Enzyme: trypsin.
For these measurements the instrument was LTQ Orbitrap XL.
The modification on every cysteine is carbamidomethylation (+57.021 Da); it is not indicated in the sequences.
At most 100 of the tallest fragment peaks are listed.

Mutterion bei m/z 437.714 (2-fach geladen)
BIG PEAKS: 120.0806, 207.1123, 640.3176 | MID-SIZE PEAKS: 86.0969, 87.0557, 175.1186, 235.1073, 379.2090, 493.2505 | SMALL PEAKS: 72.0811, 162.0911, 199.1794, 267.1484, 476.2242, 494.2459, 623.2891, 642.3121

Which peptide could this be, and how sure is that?
SFFNGFR
Match probability: 0.98

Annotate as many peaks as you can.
{"imm(N)": 87.0557, "imm(F)": 120.0806, "y1": 175.1186, "a2": 207.1123, "b2": 235.1073, "y3": 379.2090, "y4-NH3": 476.2242, "y4": 493.2505, "y5-NH3": 623.2891, "y5": 640.3176}

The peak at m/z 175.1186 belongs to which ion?
Peak at m/z 175.1186, assigned y1: the last residue (R), charge 1+.

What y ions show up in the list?
y1, y3, y4 and y5.